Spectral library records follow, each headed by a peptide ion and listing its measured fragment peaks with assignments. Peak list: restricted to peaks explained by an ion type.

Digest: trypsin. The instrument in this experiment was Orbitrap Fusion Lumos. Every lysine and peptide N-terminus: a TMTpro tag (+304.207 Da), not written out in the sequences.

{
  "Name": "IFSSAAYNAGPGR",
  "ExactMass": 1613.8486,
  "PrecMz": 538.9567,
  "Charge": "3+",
  "m_z": [120.081, 136.075, 305.214, 312.166, 386.214, 418.299, 457.251, 554.266, 565.367, 571.293, 634.388, 652.398, 721.420, 734.358, 739.431, 805.396, 810.468, 881.505],
  "intensity": [19, 100, 20, 20, 50, 75, 49, 19, 26, 63, 26, 21, 59, 50, 44, 26, 37, 40],
  "annotation": ["Imm-F", "Imm-Y", "whole tag", "y_3-NH3+", "y_4+", "b_1+", "y_5+", "y_6-NH3+", "b_2+", "y_6+", "b_3-H2O+", "b_3+", "b_4-H2O+", "y_7+", "b_4+", "y_8+", "b_5+", "b_6+"]
}
Match confidence: high, 99%

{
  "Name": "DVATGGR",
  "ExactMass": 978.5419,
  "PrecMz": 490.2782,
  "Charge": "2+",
  "m_z": [158.092, 175.119, 272.135, 373.182, 420.242, 461.247, 519.310, 560.314, 590.348, 691.394, 748.410],
  "intensity": [12, 27, 8, 14, 31, 12, 20, 100, 19, 15, 10],
  "annotation": ["y_1-NH3+", "y_1+", "y_3-NH3+", "y_4-NH3+", "b_1+", "y_5+", "b_2+", "y_6+", "b_3+", "b_4+", "b_5+"]
}
Match confidence: high, 99%

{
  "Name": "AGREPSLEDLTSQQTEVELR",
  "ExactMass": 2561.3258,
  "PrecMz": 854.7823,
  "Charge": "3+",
  "m_z": [175.119, 288.202, 359.711, 417.244, 516.313, 572.816, 630.330, 645.354, 686.872, 701.389, 737.396, 746.402, 780.909, 844.943, 848.776, 849.108, 874.457, 908.970, 1002.516, 1024.011, 1089.549, 1190.598, 1303.682, 1418.710, 1844.912],
  "intensity": [22, 44, 12, 8, 17, 12, 100, 7, 16, 16, 20, 17, 7, 12, 13, 33, 17, 10, 11, 15, 23, 18, 45, 11, 8],
  "annotation": ["y_1+", "y_2+", "b_4++", "y_3+", "y_4+", "b_8++", "b_9++", "y_5+", "b_10++", "b_4-NH3+", "b_11++", "y_6+", "b_12++", "b_13++", "parent-H2O+++", "parent-NH3+++", "y_7+", "b_14++", "y_8+", "b_16++", "y_9+", "y_10+", "y_11+", "y_12+", "y_16+"]
}
Match confidence: high, 99%

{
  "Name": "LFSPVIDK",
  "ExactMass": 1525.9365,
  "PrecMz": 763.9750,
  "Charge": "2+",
  "m_z": [305.214, 390.302, 418.298, 451.319, 537.371, 565.365, 566.345, 624.406, 634.389, 652.398, 679.430, 754.971, 820.524, 848.517, 875.551, 961.605, 962.584, 1076.630, 1109.653],
  "intensity": [36, 37, 93, 100, 12, 60, 44, 16, 11, 74, 38, 7, 11, 35, 75, 21, 40, 32, 30],
  "annotation": ["whole tag", "a_1+", "b_1+", "y_1+", "a_2+", "b_2+", "y_2+", "a_3+", "b_3-H2O+", "b_3+", "y_3+", "parent-H2O++", "a_5+", "b_5+", "y_5+", "b_6+", "y_6+", "b_7+", "y_7+"]
}
Match confidence: high, 99%

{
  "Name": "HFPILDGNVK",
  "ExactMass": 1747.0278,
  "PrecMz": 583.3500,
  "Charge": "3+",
  "m_z": [120.081, 183.149, 211.144, 295.174, 305.214, 343.701, 400.242, 442.273, 451.320, 550.389, 561.348, 589.341, 721.456],
  "intensity": [8, 7, 4, 12, 10, 15, 10, 23, 100, 32, 5, 32, 6],
  "annotation": ["Imm-F", "internal PI-CO", "internal PI", "b_2++", "whole tag", "b_3++", "b_4++", "b_1+", "y_1+", "y_2+", "a_2+", "b_2+", "y_4+"]
}
Match confidence: high, 99%